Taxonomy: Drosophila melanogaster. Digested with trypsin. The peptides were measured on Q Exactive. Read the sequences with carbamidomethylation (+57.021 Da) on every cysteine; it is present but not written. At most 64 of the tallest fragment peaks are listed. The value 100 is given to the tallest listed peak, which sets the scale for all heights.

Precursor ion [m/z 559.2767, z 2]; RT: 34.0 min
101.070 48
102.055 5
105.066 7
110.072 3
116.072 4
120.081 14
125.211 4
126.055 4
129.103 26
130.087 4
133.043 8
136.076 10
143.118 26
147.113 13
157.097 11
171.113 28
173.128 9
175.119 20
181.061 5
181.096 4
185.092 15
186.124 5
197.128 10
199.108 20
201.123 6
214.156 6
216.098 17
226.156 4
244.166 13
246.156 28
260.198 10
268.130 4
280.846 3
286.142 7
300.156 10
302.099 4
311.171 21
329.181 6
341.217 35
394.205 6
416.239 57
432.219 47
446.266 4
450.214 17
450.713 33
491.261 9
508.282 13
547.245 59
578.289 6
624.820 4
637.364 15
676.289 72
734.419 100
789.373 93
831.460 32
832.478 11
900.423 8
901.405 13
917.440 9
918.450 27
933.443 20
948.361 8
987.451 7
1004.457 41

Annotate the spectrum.
  175.119 y(1)
  246.156 y(2)
  432.219 y(4)
  547.245 y(5)
  676.289 y(6)
  789.373 y(7)
  917.440 y(8)
  1004.457 y(9)
  201.123 b(2)
  329.181 b(3)
  450.214 y(8)-H2O++
  450.713 y(8)-NH3++
  987.451 y(9)-NH3
  311.171 b(3)-H2O
  173.128 a(2)
  216.098 int. SQ
  302.099 int. EDG
  101.070 imm. Q
  102.055 imm. E

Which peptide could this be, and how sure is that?
ISQLEDGEAR - 99%

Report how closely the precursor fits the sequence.
The calculated m/z is 559.2778, so the error is -2.0 ppm.

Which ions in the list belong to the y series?
y1, y2, y4, y5, y6, y7, y8 and y9.

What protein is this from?
MIP22547p1 (Ccy-RA, A0A0D4RRR4), residues 614 to 623 (other genes whose proteins hold it: 1).